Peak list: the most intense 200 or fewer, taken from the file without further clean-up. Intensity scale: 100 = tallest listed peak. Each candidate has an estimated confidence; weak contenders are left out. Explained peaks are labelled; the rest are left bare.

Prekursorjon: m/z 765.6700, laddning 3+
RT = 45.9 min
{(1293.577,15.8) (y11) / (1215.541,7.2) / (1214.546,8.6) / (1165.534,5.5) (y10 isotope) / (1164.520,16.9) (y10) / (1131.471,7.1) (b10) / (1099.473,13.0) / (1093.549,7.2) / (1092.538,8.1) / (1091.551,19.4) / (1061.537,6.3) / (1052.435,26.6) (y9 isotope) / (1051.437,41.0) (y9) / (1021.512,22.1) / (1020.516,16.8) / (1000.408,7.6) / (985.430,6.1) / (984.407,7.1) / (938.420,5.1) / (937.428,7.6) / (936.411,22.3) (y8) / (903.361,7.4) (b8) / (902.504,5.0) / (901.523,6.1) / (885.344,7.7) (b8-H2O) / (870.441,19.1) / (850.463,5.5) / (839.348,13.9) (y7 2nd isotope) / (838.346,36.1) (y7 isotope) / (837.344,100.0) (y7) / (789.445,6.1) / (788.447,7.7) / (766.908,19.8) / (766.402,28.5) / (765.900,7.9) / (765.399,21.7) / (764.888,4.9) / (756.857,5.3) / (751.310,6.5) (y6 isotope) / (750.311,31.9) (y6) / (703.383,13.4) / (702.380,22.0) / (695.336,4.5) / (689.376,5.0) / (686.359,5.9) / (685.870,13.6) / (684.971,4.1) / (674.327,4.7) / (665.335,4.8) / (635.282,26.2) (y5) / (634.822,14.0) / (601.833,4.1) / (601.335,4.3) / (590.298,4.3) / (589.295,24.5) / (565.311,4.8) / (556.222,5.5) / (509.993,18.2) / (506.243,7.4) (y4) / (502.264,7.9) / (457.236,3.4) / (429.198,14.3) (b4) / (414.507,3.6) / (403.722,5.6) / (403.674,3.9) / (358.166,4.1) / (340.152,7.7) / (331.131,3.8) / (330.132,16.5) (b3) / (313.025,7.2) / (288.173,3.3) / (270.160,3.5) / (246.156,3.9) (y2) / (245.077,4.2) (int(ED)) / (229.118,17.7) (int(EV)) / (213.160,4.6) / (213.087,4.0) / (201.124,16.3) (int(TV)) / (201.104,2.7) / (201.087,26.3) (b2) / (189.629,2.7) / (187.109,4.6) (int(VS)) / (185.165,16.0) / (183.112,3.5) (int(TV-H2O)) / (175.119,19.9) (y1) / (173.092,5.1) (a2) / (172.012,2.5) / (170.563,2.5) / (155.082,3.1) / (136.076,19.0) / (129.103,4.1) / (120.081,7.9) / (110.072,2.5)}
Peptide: AEEVEDETVELDVSDEEMAR
How sure: firm, 99%
Modified residues: none | Cleavages seen: 14 of 19 | Protein match: M-phase phosphoprotein 6 (MPHOSPH6, Q99547)

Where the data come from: Organism of origin: Homo sapiens. Peptides were produced with trypsin as the protease. Ion dissociation was performed by HCD.